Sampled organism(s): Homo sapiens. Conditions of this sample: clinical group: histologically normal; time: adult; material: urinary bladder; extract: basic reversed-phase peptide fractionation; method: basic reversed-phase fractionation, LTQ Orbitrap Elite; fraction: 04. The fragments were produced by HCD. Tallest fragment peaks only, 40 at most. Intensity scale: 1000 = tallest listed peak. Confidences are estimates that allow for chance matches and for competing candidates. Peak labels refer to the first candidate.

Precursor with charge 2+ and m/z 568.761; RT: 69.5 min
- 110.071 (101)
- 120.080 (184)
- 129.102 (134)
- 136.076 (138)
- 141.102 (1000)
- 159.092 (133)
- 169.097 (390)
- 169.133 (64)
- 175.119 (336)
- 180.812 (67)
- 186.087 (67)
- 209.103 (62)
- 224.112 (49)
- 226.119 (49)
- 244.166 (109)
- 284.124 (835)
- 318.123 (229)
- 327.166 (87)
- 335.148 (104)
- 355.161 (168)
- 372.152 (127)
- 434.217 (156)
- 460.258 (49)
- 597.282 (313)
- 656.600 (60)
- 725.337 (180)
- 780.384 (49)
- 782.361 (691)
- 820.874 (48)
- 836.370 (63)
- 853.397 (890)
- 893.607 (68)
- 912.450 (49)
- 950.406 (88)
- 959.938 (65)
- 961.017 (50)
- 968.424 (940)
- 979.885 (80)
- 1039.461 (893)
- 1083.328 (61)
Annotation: y1 175.119, y2 335.148, y3 434.217, y4 597.282, y5 725.337, y6 782.361, y7 853.397, y8 968.424, y9 1039.461, b2 169.097, b3 284.124, b4 355.161, y2-NH3 318.123, y7-NH3 836.370, y8-H2O 950.406, a2 141.102, a4 327.166, internal GQ 186.087, internal DAGQ 372.152, Y immonium 136.076
Peptide candidates:
#1 PADAGQYVC(+57.02)R (almost certain, 99%)
Molecular formula: C47H73N15O16S
Calculated mass: 1135.5080 Da
Cleavages seen: 9 of 9
Protein's organism: Homo sapiens
Measured neutral mass: 1135.507 Da
Order not fixed by the main ion series: none